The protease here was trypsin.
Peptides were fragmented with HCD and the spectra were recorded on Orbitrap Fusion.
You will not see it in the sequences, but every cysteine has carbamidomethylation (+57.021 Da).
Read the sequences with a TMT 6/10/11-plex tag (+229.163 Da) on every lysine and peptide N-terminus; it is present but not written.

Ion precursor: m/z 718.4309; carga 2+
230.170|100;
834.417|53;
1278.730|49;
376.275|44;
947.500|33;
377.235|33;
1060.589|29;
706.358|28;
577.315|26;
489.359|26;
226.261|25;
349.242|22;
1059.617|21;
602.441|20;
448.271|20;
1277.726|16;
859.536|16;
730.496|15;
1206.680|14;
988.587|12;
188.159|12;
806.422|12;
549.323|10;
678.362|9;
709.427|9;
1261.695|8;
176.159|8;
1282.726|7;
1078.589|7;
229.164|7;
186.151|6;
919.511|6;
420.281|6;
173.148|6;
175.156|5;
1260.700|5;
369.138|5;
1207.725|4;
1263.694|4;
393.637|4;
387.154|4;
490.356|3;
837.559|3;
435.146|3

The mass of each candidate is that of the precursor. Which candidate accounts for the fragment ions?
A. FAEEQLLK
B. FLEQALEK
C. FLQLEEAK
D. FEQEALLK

A

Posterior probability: 99%
Labelled peaks: [(376.275, "y1 +K"), (489.359, "y2 +L"), (602.441, "y3 +L"), (730.496, "y4 +Q"), (859.536, "y5 +E"), (988.587, "y6 +E"), (1059.617, "y7 +A"), (377.235, "b1 +F"), (448.271, "b2 +A"), (577.315, "b3 +E"), (706.358, "b4 +E"), (834.417, "b5 +Q"), (947.500, "b6 +L"), (1060.589, "b7 +L"), (349.242, "a1"), (420.281, "a2"), (549.323, "a3"), (678.362, "a4"), (806.422, "a5"), (919.511, "a6"), (709.427, "p-H2O^2"), (230.170, "cleaved tag")]